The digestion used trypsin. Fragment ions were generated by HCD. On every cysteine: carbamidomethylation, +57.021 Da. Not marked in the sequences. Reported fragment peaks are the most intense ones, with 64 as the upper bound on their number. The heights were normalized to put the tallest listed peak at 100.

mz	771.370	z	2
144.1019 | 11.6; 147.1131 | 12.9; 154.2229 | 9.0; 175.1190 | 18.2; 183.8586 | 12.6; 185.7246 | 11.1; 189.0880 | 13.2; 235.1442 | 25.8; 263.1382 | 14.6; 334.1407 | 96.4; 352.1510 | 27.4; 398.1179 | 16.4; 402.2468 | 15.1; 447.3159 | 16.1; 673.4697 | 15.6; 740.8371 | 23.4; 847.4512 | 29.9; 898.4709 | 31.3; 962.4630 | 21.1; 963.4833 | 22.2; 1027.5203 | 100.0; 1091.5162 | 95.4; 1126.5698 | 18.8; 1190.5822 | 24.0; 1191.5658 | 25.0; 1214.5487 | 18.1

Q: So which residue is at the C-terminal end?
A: Arginine (R).

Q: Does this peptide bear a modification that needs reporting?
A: Yes, modified as follows: oxidation on M9.

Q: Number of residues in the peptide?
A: The peptide is 13 residues long.

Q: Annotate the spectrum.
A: 175.1190 = y_1; 189.0880 = b_2; 235.1442 = int. YV-CO; 263.1382 = int. YV; 334.1407 = b_3-H2O; 352.1510 = b_3; 402.2468 = y_3; 847.4512 = y_7; 898.4709 = y_8-CH4SO; 962.4630 = y_8; 1027.5203 = y_9-CH4SO; 1091.5162 = y_9; 1190.5822 = y_10

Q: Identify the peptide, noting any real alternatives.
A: TSYVEDANM[Oxidation]LQVR
Confidence: high, 99%

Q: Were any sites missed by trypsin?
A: Zero.

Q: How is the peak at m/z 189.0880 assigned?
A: The peak at m/z 189.0880 is the ion b_2, which here means the first 2 residues (TS), charge 1+.

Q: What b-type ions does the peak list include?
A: b2 and b3.

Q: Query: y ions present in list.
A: y1, y3, y7, y8, y9 and y10.